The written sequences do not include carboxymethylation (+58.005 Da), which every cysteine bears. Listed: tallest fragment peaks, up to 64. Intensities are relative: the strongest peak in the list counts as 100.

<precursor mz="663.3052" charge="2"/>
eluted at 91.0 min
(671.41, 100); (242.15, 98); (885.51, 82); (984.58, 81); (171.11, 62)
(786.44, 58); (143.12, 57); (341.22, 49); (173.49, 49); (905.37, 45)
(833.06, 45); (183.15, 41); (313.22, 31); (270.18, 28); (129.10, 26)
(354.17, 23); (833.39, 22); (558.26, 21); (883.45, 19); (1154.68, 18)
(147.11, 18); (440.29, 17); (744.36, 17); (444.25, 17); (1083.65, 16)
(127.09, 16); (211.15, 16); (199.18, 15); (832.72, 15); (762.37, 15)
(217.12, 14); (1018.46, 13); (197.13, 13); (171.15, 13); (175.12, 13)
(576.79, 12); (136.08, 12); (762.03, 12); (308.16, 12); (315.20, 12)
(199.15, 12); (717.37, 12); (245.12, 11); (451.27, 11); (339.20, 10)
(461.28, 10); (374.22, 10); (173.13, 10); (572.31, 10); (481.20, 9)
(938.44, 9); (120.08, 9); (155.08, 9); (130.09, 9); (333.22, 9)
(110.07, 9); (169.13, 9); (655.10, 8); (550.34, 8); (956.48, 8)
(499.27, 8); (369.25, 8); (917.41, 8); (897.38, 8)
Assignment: (pyro)-QVPICGDQPEAK - 0.90
Elemental formula: C56H88N14O21S | Monoisotopic mass: 1324.5969 Da | Mass error: -0.8 ppm | Explained intensity: 13% | Protein's organism: Homo sapiens | Measured neutral mass: 1324.596 Da | Order not shown by the fragments: Q1-V2, G6-D7, P9-A11
Interpreted peaks:
y1-H2O	129.10
y1-NH3	130.09
y1	147.11
b3	308.16
y4	444.25
y10²⁺	558.26
y5	572.31
y7	744.36
y8	905.37
y9	1018.46

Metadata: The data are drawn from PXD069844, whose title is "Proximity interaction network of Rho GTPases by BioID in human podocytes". This one is from Homo sapiens. The sample: material: immortalized podocytes, streptavidin pulldown; treatment: BioID bait Rac1; genotype: wild type. Digestion was done with trypsin. Measurements were performed with Orbitrap Fusion as the instrument.